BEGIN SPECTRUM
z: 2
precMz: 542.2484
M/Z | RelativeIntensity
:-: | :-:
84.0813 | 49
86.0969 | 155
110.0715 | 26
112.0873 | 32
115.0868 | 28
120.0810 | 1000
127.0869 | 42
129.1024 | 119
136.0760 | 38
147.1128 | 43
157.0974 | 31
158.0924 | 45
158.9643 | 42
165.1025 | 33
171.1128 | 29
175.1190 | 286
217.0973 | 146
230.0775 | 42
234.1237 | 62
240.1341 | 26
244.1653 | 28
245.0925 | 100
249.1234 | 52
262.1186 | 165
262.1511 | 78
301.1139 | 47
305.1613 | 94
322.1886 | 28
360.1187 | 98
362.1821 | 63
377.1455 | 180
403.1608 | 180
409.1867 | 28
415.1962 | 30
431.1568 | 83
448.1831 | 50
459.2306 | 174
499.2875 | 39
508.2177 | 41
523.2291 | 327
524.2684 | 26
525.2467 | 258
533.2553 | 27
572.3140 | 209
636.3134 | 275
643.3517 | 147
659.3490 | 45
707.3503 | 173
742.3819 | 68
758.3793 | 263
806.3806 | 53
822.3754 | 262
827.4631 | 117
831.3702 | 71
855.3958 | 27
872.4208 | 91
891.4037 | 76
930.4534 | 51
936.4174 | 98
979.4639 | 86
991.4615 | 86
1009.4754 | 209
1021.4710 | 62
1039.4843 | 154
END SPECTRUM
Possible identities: {"FNDAINM[+15.9949]SR": "very strong"}
Modified residues: oxidation on M7
Chemical formula: C44H70N14O16S
Monoisotopic mass: 1082.4815 Da
Precursor mass error: +0.7 ppm
Matched intensity: 63%
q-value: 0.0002
From protein: Putative adhesin (NCAV_1344, A0A2K5AS86)
Residues: 417-425
Protein's organism: Candidatus Nitrosocaldus
Measured neutral mass: 1082.482 Da
Order not fixed by the main ion series: none
Ion assignments:
175.1190 → y1
262.1511 → y2
409.1867 → y3
523.2291 → y4
636.3134 → y5
707.3503 → y6
822.3754 → y7
936.4174 → y8
262.1186 → b2
377.1455 → b3
448.1831 → b4
158.0924 → y1-NH3
459.2306 → y4-CH4SO
572.3140 → y5-CH4SO
643.3517 → y6-CH4SO
758.3793 → y7-CH4SO
872.4208 → y8-CH4SO
245.0925 → b2-NH3
360.1187 → b3-NH3
431.1568 → b4-NH3
234.1237 → a2
230.0775 → internal-ND
301.1139 → internal-NDA
86.0969 → immonium L/I
112.0873 → immonium R-NH3
120.0810 → immonium F

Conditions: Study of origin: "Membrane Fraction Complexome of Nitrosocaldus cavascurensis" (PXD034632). The material is from Candidatus Nitrosocaldus cavascurensis. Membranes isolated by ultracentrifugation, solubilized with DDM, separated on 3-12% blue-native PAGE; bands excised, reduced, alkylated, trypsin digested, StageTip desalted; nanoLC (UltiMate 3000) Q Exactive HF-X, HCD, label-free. Sample conditions: material: cell membrane fraction; medium: freshwater medium with 1 mM ammonium chloride and 1 mM pyruvate; setting: bioreactor batch culture at 68 °C, pH 7.0; extract: n-dodecyl-beta-D-maltoside solubilized membrane proteins, blue-native PAGE gel bands. Enzyme used for proteolysis: trypsin. Charge deconvolution was applied to those fragments whose charge was readable.